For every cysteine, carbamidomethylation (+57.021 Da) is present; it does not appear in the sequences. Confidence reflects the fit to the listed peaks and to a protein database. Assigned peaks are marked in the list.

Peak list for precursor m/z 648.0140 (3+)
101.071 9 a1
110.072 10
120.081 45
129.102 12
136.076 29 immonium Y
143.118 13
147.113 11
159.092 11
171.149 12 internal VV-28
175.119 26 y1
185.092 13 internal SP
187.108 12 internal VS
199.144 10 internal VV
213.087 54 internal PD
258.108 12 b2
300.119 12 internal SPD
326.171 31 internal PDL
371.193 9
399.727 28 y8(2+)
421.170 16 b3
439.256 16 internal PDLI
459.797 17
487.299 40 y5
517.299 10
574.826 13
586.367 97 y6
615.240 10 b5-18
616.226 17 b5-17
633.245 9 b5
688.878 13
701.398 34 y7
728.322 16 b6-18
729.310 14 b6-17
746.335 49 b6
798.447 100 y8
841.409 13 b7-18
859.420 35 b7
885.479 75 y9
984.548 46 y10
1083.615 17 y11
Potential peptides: {"QEYPDLIVVSPDVGGVVR": "confident, 99%"}
Molecular formula: C87H140N22O28; Theoretical neutral mass: 1941.0207 Da; Cleavages seen: 12 of 17; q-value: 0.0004; Source protein: Ribose-phosphate pyrophosphokinase (prs, A0A177PEI7); Residues: 161-178; Neutral mass: 1941.020 Da

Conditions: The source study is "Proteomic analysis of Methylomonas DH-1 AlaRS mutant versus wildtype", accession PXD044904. The analysed material came from Methylomonas sp. Conditions of this sample: strain: DH-1; material: cells; medium: nitrate mineral salts medium with 20% methane. Cleavage enzyme: trypsin. Spectra from Q Exactive Plus, fragmentation method HCD.